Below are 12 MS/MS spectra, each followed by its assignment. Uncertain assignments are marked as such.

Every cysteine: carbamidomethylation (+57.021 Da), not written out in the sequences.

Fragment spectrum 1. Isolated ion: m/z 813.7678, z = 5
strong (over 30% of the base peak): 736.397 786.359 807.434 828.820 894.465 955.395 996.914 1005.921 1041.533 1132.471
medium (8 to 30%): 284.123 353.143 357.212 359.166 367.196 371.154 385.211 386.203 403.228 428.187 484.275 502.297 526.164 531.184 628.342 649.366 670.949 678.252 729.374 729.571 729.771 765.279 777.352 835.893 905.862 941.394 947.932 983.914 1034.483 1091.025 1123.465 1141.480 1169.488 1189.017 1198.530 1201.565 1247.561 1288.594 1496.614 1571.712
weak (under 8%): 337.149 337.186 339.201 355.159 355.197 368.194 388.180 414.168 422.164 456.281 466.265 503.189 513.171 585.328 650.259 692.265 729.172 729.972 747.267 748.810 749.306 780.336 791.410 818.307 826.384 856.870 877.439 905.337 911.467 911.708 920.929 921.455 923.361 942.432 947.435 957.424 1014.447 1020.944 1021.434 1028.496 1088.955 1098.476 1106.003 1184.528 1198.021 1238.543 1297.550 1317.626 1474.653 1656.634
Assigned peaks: 403.228 y3, 502.297 y4, 649.366 y5, 736.397 y6, 807.434 y7, 894.465 y8, 1041.533 y9, 1201.565 y10, 1288.594 y11, 1474.653 y13, 1571.712 y14, 786.359 y14++, 835.893 y15++, 359.166 b3, 526.164 b4, 692.265 b13++, 1496.614 b14, 748.810 b14++, 1656.634 b15, 828.820 b15++, 905.862 b17++, 955.395 b18++, 1005.921 b19++, 670.949 b19+++, 1141.480 b22++, 1198.021 b23++, 1247.561 b24++, 386.203 y3-NH3, 877.439 y8-NH3, 1184.528 y10-NH3, 777.352 y14-H2O++, 428.187 b4-H3PO4, 856.870 b17-H3PO4++, 996.914 b19-H2O++, 1088.955 b21-H2O++, 1132.471 b22-H2O++, 1189.017 b23-H2O++, 1238.543 b24-H2O++, 284.123 internal-PGE, 355.197 internal-PGVT, 371.154 internal-PGES, 385.211 internal-VTPS, 484.275 internal-PSSIV, 531.184 internal-PGESC, 678.252 internal-PGESCF, 749.306 b14++ 13C, 1198.530 b23++ 13C
Candidate peptides:
  SRDS[Phospho]PTGSSGSFHLCPGVTPSSIVPGESCFSASFVQQK | 80%
  S[Phospho]RDSPTGSSGSFHLCPGVTPSSIVPGESCFSASFVQQK | 5%
Protein: Serine/arginine repetitive matrix protein 2 (Srrm2, Q8BTI8) | Position in protein: 990-1027

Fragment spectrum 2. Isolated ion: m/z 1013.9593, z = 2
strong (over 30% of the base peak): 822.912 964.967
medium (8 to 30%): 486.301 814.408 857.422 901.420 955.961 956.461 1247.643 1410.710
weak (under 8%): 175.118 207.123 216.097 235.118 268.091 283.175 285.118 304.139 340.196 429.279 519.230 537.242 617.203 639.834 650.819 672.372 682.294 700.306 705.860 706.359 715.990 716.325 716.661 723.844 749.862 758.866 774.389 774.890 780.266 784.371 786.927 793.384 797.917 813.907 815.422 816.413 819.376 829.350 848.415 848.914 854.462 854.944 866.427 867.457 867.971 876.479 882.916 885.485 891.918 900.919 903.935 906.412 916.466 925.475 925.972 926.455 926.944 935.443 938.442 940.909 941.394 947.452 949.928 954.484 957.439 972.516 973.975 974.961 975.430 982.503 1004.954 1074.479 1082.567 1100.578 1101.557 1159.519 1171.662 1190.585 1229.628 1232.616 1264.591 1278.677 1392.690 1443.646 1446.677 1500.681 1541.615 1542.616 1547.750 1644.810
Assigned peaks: 429.279 y4, 486.301 y5, 672.372 y7, 885.485 y9, 972.516 y10, 1100.578 y11, 1247.643 y12, 1410.710 y13, 705.860 y13++, 1547.750 y14, 774.389 y14++, 1644.810 y15, 822.912 y15++, 906.412 y16++, 216.097 b2, 617.203 b5, 780.266 b6, 1541.615 b13, 940.909 b17++, 1082.567 y11-H2O, 1229.628 y12-H2O, 1392.690 y13-H2O, 813.907 y15-H2O++, 814.408 y15-NH3++, 857.422 y16-H3PO4++, 285.118 b3-H3PO4, 519.230 b5-H3PO4, 682.294 b6-H3PO4, 829.350 b7-H3PO4, 1443.646 b13-H3PO4, 1500.681 b14-H3PO4, 891.918 b17-H3PO4++, 964.967 precursor-H3PO4++, 1004.954 precursor-H2O++, 207.123 internal-PH-CO, 235.118 internal-PH, 283.175 internal-PGK, 340.196 internal-GPGK, 706.359 y13++ 13C, 774.890 y14++ 13C, 941.394 b17++ 13C, 1542.616 b13 13C
Candidate peptides:
  SQS[Phospho]PHYFQSGRGEGPGKK | 99%
Mods: phosphorylation on S3 | Bond coverage: 12 of 17 | Protein: G patch domain-containing protein 8 (Gpatch8, A2A6A1) | Position in protein: 1037-1054

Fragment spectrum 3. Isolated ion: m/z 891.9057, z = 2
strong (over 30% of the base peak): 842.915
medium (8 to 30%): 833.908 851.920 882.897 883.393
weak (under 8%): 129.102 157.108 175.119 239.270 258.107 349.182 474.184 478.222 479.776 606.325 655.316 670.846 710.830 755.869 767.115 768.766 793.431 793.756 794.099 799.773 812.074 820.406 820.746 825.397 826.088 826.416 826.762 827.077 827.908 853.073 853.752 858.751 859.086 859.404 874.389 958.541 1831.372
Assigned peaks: 175.119 y1, 349.182 y3, 478.222 y4, 606.325 y5, 958.541 y8, 479.776 y8++, 655.316 y11++, 474.184 b4, 157.108 y1-H2O, 670.846 y12-H3PO4++, 710.830 y12-H2O++, 755.869 b14-H3PO4++, 842.915 precursor-H3PO4++, 882.897 precursor-H2O++, 883.393 precursor-NH3++
Candidate peptides:
  NTEEPSS[Phospho]PVRKESSR | 85%
  NTEEPS[Phospho]SPVRKESSR | 15%
Mods: phosphorylation on S7 | Bond coverage: 6 of 14 | Protein: Zinc finger CCCH domain-containing protein 13 (Zc3h13, E9Q784) | Position in protein: 104-118

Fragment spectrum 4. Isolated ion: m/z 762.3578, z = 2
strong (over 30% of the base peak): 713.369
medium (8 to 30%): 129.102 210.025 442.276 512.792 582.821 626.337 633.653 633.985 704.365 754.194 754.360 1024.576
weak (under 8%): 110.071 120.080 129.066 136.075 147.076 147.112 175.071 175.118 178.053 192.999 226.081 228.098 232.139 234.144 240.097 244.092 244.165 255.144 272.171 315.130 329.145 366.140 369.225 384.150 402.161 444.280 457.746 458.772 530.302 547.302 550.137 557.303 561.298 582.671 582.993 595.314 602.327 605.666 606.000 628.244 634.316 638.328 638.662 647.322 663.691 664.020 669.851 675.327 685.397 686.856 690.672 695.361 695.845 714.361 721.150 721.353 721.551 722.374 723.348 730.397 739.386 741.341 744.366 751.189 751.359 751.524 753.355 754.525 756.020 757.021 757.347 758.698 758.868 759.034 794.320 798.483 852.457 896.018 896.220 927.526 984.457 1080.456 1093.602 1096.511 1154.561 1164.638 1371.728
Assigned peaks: 175.118 y1, 272.171 y2, 442.276 y4, 557.303 y5, 685.397 y6, 798.483 y7, 927.526 y8, 1024.576 y9, 512.792 y9++, 175.071 b2, 255.144 y2-NH3, 1093.602 y10-H3PO4, 547.302 y10-H3PO4++, 1164.638 y11-H3PO4, 582.821 y11-H3PO4++, 669.851 y13-H3PO4++, 244.092 b3-H2O, 315.130 b4-H2O, 402.161 b5-H3PO4, 741.341 b8-H3PO4, 984.457 b10-H3PO4, 1154.561 b12-H3PO4, 147.076 a2, 713.369 precursor-H3PO4++, 753.355 precursor-H2O++
Candidate peptides:
  SSSAS[Phospho]PELKDGLPR | 99%
Mods: phosphorylation on S5 | Bond coverage: 9 of 13 | Protein: Serine/arginine repetitive matrix protein 2 (Srrm2, Q8BTI8) | Position in protein: 1376-1389

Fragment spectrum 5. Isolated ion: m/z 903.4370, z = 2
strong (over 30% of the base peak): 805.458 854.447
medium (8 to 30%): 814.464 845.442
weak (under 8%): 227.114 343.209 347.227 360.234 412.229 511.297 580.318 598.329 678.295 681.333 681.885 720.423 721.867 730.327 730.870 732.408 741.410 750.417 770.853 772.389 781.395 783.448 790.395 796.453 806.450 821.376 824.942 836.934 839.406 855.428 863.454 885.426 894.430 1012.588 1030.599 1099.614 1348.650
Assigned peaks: 347.227 y3, 720.423 y7, 1030.599 y10, 343.209 b3, 730.327 b13++, 1012.588 y10-H2O, 1099.614 y11-H3PO4, 227.114 b2-NH3, 412.229 b4-H3PO4, 511.297 b5-H3PO4, 678.295 b6-H3PO4, 681.333 b13-H3PO4++, 730.870 b14-H3PO4++, 770.853 b14-H2O++, 781.395 b15-H3PO4++, 821.376 b15-H2O++, 854.447 precursor-H3PO4++, 894.430 precursor-H2O++
Candidate peptides:
  SRVS[Phospho]VS[Phospho]PGRTSGKVTK | 95%
Mods: phosphorylation on S4 and phosphorylation on S6 | Bond coverage: 4 of 15 | Protein: Serine/arginine repetitive matrix protein 1 (Srrm1, Q52KI8) | Position in protein: 424-439

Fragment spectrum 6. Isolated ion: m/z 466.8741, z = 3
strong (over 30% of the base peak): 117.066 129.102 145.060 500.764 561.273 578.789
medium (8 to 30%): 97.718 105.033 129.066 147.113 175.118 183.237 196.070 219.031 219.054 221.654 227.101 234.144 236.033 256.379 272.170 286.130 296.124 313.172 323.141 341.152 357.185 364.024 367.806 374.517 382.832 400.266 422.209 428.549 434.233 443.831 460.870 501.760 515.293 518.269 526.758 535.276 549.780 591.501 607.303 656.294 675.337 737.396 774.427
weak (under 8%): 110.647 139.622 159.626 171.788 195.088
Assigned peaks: 175.118 y1, 272.170 y2, 400.266 y3, 515.293 y4, 774.427 y6, 500.764 y8++, 656.294 y11++, 145.060 b2, 535.276 y9-H3PO4++, 578.789 y10-H3PO4++, 607.303 y11-H3PO4++, 117.066 a2, 460.870 precursor-H2O+++
Candidate peptides:
  SGSS[Phospho]PEMKDKPR | 98%
Mods: phosphorylation on S4 | Bond coverage: 8 of 11 | Protein: Serine/arginine repetitive matrix protein 2 (Srrm2, Q8BTI8) | Position in protein: 1554-1565

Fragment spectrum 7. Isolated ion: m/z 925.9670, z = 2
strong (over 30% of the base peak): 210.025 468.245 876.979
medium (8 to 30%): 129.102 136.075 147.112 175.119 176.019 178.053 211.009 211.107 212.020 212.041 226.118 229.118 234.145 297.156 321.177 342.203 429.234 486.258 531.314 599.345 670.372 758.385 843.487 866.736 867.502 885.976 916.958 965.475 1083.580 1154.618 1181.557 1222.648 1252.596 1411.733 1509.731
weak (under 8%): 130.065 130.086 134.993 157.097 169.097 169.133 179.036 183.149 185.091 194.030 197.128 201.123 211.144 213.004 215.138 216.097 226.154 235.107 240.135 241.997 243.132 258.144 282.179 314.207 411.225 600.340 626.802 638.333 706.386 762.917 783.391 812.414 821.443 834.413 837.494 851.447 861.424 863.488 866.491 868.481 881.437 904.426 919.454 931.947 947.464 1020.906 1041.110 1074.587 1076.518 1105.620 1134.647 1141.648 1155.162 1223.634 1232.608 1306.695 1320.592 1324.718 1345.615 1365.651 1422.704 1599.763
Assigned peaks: 147.112 y1, 234.145 y2, 321.177 y3, 531.314 y5, 965.475 y8, 1181.557 y10, 1252.596 y11, 626.802 y11++, 1422.704 y13, 1509.731 y14, 229.118 b2, 342.203 b3, 429.234 b4, 486.258 b5, 599.345 b6, 670.372 b7, 129.102 y1-H2O, 130.086 y1-NH3, 867.502 y8-H3PO4, 947.464 y8-H2O, 1076.518 y9-H2O, 1083.580 y10-H3PO4, 1154.618 y11-H3PO4, 1324.718 y13-H3PO4, 706.386 y14-H3PO4++, 762.917 y15-H3PO4++, 211.107 b2-H2O, 411.225 b4-H2O, 468.245 b5-H2O, 1222.648 b12-H3PO4, 1599.763 b15-H2O, 201.123 a2, 314.207 a3, 876.979 precursor-H3PO4++, 916.958 precursor-H2O++, 183.149 internal-PL-CO, 211.144 internal-PL, 240.135 internal-LSG-H2O, 258.144 internal-LSG, 600.340 b6 13C, 1223.634 b12-H3PO4 13C
Candidate peptides:
  [Acetyl]-SVLSGLASEPRT[Phospho]PLSSK | 99%
Mods: acetylation on the N-terminus and phosphorylation on T12 | Bond coverage: 11 of 16 | Protein: Transforming growth factor beta regulator 1 (Tbrg1, Q3UB74) | Position in protein: 2-18

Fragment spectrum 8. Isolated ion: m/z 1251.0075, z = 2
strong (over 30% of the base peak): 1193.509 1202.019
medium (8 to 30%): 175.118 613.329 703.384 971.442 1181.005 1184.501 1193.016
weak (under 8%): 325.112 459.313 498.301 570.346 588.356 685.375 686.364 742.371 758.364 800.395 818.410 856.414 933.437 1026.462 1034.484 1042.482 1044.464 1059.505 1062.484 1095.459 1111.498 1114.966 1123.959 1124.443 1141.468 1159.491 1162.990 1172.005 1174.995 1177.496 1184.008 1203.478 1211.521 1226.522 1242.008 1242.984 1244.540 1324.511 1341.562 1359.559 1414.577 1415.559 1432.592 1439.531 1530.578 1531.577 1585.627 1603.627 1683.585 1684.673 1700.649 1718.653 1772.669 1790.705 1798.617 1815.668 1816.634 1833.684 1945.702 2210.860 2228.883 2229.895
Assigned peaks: 175.118 y1, 459.313 y3, 588.356 y4, 703.384 y5, 818.410 y6, 933.437 y7, 1062.484 y8, 1177.496 y9, 1530.578 y12, 498.301 b4, 613.329 b5, 742.371 b6, 856.414 b7, 971.442 b8, 1042.482 b9, 1324.511 b11, 1439.531 b12, 1683.585 b14, 1798.617 b15, 570.346 y4-H2O, 685.375 y5-H2O, 686.364 y5-NH3, 800.395 y6-H2O, 1044.464 y8-H2O, 1159.491 y9-H2O, 1432.592 y12-H3PO4, 1790.705 y15-H3PO4, 1111.498 b10-H3PO4, 1226.522 b11-H3PO4, 1341.562 b12-H3PO4, 1585.627 b14-H3PO4, 1700.649 b15-H3PO4, 1815.668 b16-H3PO4, 1114.966 b19-H3PO4++, 1202.019 precursor-H3PO4++, 1242.008 precursor-H2O++, 1531.577 y12 13C
Candidate peptides:
  LVREDENDAS[Phospho]DDEDDDEKRR | 99%
Mods: phosphorylation on S10 | Bond coverage: 14 of 19 | Protein: PAX3- and PAX7-binding protein 1 (Paxbp1, P58501) | Position in protein: 255-274

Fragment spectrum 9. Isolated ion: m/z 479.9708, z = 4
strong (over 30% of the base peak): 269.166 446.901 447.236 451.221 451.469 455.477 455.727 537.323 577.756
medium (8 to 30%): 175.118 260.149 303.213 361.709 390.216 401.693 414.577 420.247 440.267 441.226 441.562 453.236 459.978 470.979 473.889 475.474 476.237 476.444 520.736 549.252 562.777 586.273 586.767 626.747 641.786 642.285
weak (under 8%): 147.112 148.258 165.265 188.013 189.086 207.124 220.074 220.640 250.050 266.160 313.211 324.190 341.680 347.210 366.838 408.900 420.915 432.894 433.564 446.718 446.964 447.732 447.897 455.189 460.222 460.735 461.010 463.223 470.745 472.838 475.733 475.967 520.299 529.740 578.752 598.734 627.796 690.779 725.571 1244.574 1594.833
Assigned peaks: 175.118 y1, 303.213 y2, 440.267 y3, 220.640 y3++, 537.323 y4, 269.166 y4++, 361.709 y6++, 390.216 y7++, 447.732 y8++, 313.211 b2, 455.189 b6++, 626.747 b10++, 690.779 b11++, 520.299 y4-NH3, 642.285 y11-NH3++, 260.149 b4-H3PO4++, 341.680 b5-H3PO4++, 463.223 b7-H3PO4++, 520.736 b8-H3PO4++, 549.252 b9-H3PO4++, 577.756 b10-H3PO4++, 641.786 b11-H3PO4++, 455.477 precursor-H3PO4++++, 475.474 precursor-H2O++++, 266.160 internal-HK, 455.727 precursor-H3PO4++++ 13C, 475.733 precursor-H2O++++ 13C
Candidate peptides:
  RRHS[Phospho]YENDGGQPHKR | 99%
Mods: phosphorylation on S4 | Bond coverage: 10 of 14 | Protein: Nuclear cap-binding protein subunit 1 (Ncbp1, Q3UYV9) | Position in protein: 4-18

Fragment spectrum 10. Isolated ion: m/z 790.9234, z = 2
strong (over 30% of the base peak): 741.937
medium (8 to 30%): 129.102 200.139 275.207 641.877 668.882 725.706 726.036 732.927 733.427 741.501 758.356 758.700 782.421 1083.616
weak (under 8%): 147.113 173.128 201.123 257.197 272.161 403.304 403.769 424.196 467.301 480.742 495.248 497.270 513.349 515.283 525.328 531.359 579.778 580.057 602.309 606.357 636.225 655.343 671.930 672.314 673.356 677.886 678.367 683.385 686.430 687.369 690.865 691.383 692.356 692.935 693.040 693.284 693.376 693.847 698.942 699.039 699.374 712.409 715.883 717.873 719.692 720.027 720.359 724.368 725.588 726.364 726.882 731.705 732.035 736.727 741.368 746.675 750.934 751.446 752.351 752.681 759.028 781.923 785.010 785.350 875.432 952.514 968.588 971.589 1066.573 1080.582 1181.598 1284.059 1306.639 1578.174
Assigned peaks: 147.113 y1, 275.207 y2, 403.304 y3, 531.359 y4, 741.501 y6, 1066.573 y9, 1181.598 y10, 655.343 y11++, 690.865 y12++, 201.123 b2, 272.161 b3, 515.283 b5, 602.309 b6, 673.356 b7, 1306.639 b12, 717.873 b13++, 129.102 y1-H2O, 257.197 y2-H2O, 513.349 y4-H2O, 968.588 y9-H3PO4, 1083.616 y10-H3PO4, 606.357 y11-H3PO4++, 641.877 y12-H3PO4++, 497.270 b5-H2O, 952.514 b10-H3PO4, 1080.582 b11-H3PO4, 668.882 b13-H3PO4++, 173.128 a2, 741.937 precursor-H3PO4++, 781.923 precursor-H2O++, 782.421 precursor-NH3++, 200.139 internal-AK, 467.301 internal-PIQK
Candidate peptides:
  SLAKDSAS[Phospho]PIQKKK | 98%
Mods: phosphorylation on S8 | Bond coverage: 11 of 13 | Protein: Treacle protein (Tcof1, O08784) | Position in protein: 1296-1309

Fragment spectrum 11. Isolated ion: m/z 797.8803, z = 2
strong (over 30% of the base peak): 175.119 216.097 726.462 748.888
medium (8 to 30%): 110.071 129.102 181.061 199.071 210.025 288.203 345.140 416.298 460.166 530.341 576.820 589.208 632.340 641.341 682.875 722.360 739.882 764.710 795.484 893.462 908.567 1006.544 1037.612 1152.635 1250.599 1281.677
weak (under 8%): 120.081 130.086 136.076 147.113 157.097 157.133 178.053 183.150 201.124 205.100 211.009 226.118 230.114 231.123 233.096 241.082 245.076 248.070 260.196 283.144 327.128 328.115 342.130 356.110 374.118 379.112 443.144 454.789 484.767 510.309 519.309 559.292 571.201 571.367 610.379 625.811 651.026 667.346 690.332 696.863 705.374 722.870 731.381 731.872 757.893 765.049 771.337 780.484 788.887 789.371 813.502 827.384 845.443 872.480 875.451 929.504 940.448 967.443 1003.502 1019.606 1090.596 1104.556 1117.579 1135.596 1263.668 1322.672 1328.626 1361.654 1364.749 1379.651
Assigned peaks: 175.119 y1, 288.203 y2, 416.298 y3, 530.341 y4, 726.462 y6, 893.462 y7, 1006.544 y8, 1135.596 y9, 625.811 y10++, 1379.651 y11, 690.332 y11++, 216.097 b2, 345.140 b3, 460.166 b4, 589.208 b5, 795.484 y7-H3PO4, 875.451 y7-H2O, 908.567 y8-H3PO4, 454.789 y8-H3PO4++, 1037.612 y9-H3PO4, 1117.579 y9-H2O, 519.309 y9-H3PO4++, 559.292 y9-H2O++, 1152.635 y10-H3PO4, 576.820 y10-H3PO4++, 1281.677 y11-H3PO4, 1361.654 y11-H2O, 641.341 y11-H3PO4++, 705.374 y12-H3PO4++, 199.071 b2-NH3, 327.128 b3-H2O, 328.115 b3-NH3, 443.144 b4-NH3, 571.201 b5-H2O, 967.443 b9-H3PO4, 748.888 precursor-H3PO4++, 789.371 precursor-NH3++, 245.076 internal-ED, 356.110 internal-EDE-H2O, 374.118 internal-EDE
Candidate peptides:
  SQEDEIS[Phospho]PVNKIR | 99%
Mods: phosphorylation on S7 | Bond coverage: 10 of 12 | Protein: Telomere-associated protein RIF1 (Rif1, Q6PR54) | Position in protein: 2138-2150

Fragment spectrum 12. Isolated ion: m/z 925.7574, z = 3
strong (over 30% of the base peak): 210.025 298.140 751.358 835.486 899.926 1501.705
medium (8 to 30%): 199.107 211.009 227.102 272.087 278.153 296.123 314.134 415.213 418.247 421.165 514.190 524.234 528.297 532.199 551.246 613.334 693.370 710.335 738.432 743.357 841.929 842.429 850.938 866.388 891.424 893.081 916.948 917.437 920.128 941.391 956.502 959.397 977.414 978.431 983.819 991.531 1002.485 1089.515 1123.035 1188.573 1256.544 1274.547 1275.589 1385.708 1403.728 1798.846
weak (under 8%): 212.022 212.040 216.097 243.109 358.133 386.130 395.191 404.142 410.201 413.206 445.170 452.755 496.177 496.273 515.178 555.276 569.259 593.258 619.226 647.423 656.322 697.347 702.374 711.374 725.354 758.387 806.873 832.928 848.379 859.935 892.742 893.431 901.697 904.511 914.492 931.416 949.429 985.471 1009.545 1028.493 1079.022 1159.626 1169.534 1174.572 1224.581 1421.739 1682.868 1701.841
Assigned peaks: 278.153 y2, 415.213 y3, 528.297 y4, 738.432 y6, 835.486 y7, 418.247 y7++, 1002.485 y8, 1089.515 y9, 1188.573 y10, 1501.705 y13, 751.358 y13++, 1798.846 y16, 899.926 y16++, 1028.493 y19++, 1079.022 y20++, 404.142 b5, 532.199 b6, 619.226 b7, 977.414 b11, 1274.547 b14, 904.511 y8-H3PO4, 452.755 y8-H3PO4++, 991.531 y9-H3PO4, 496.273 y9-H3PO4++, 1403.728 y13-H3PO4, 702.374 y13-H3PO4++, 806.873 y14-H2O++, 850.938 y16-H3PO4++, 891.424 y16-NH3++, 272.087 b3-H2O, 386.130 b5-H2O, 514.190 b6-H2O, 515.178 b6-NH3, 959.397 b11-H2O, 1256.544 b14-H2O, 949.429 a11, 199.107 internal-EP-CO, 216.097 internal-QS, 227.102 internal-EP, 243.109 internal-GGQ, 296.123 internal-PES-H2O, 298.140 internal-PAE, 314.134 internal-PES, 358.133 internal-DGGQ, 395.191 internal-PAEP, 413.206 internal-PESV, 524.234 internal-PAEPE, 978.431 b11 13C
Candidate peptides:
  SSDGGQSTSGLPAEPESVSS[Phospho]PPILHMK | 99%
Mods: phosphorylation on S20 | Bond coverage: 14 of 26 | Protein: MAX gene-associated protein (Mga, A2AWL7) | Position in protein: 2883-2909

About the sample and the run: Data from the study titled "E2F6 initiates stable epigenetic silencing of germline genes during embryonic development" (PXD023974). Sampled organism(s): Mus musculus. Spectrometer: Q Exactive Plus.